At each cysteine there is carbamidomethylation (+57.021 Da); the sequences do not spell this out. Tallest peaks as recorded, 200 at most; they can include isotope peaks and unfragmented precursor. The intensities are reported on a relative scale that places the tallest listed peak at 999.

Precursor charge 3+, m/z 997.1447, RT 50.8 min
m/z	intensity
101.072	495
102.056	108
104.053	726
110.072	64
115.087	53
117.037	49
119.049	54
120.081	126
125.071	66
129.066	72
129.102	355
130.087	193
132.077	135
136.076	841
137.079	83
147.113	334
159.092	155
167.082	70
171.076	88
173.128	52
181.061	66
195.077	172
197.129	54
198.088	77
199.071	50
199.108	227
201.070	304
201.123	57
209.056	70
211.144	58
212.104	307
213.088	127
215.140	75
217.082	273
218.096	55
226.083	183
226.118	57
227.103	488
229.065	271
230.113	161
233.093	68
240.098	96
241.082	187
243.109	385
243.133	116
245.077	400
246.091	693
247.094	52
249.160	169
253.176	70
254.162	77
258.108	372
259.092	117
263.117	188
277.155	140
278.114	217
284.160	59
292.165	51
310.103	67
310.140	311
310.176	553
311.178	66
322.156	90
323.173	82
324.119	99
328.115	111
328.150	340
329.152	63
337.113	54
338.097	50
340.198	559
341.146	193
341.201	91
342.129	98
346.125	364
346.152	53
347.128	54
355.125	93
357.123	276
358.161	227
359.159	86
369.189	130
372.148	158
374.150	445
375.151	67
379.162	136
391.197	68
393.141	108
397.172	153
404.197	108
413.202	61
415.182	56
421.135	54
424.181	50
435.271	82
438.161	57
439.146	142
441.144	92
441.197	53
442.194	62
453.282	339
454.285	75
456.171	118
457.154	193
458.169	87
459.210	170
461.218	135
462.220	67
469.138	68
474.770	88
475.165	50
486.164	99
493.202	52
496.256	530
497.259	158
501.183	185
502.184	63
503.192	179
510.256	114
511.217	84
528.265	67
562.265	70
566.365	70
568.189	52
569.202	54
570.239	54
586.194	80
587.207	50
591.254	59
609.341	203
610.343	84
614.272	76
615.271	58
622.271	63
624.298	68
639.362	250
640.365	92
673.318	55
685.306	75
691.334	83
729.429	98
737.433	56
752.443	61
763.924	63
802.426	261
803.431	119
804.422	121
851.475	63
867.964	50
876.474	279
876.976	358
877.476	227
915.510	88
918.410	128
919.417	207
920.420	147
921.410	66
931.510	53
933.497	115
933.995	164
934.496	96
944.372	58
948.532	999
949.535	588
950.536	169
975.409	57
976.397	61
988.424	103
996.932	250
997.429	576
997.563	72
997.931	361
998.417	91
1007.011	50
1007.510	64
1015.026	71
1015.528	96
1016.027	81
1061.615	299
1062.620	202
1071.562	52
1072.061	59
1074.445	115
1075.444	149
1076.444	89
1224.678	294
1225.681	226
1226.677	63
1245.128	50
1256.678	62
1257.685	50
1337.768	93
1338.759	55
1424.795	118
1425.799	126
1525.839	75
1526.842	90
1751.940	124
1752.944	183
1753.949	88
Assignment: MNQETDELYNPETSLYLPNKIWYK (0.99)
Mods: none
Error: -3.1 ppm
Matched intensity: 55%
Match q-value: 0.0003
Annotation:
  147.11 y1
  310.18 y2
  496.26 y3
  609.34 y4
  737.43 y5
  851.48 y6
  948.53 y7
  474.77 y7^2
  1061.62 y8
  1224.68 y9
  1337.77 y10
  1424.80 y11
  1525.84 y12
  1751.94 y14
  876.47 y14^2
  933.50 y15^2
  1015.03 y16^2
  1071.56 y17^2
  246.09 b2
  374.15 b3
  503.19 b4
  129.10 y1-H2O
  130.09 y1-NH3
  292.17 y2-H2O
  931.51 y7-NH3
  867.96 y14-NH3^2
  229.07 b2-NH3
  357.12 b3-NH3
  486.16 b4-NH3
  944.37 b8-NH3
  218.10 a2
  346.15 a3
  310.14 int PET-H2O
  328.12 int ETD-H2O
  328.15 int PET
  340.20 int PNK
  341.15 int NPE
  346.13 int ETD
  358.16 int DEL
  359.16 int QET
  391.20 int LYN
  415.18 int PETS
  442.19 int NPET
  453.28 int LPNK
  459.21 int TDEL
  475.17 int ETDE
  528.27 int PETSL
  639.36 int PNKIW
  691.33 int PETSLY
  802.43 int PNKIWY
  101.07 imm Q
  102.06 imm E
  104.05 imm M
  136.08 imm Y
  159.09 imm W
  137.08 imm Y isotope
  247.09 b2 isotope
  311.18 y2 isotope
  329.15 int PET isotope
  341.20 int PNK isotope
  347.13 int ETD isotope
  375.15 b3 isotope
  454.29 int LPNK isotope
  497.26 y3 isotope
  610.34 y4 isotope
  640.37 int PNKIW isotope
  803.43 int PNKIWY isotope
  876.98 y14^2 isotope
  877.48 y14^2 2nd isotope
  934.00 y15^2 isotope
  934.50 y15^2 2nd isotope
  949.54 y7 isotope
  950.54 y7 2nd isotope
  1015.53 y16^2 isotope
  1016.03 y16^2 2nd isotope
  1062.62 y8 isotope
  1072.06 y17^2 isotope
  1225.68 y9 isotope
  1226.68 y9 2nd isotope
  1425.80 y11 isotope
  1526.84 y12 isotope
  1752.94 y14 isotope
  1753.95 y14 2nd isotope

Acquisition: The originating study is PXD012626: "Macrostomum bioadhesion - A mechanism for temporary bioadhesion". The sample was sourced from Macrostomum lignano. Sample details: strain: DV1. Digestion enzyme: trypsin. Fragmentation was carried out by HCD, with Q Exactive as the instrument.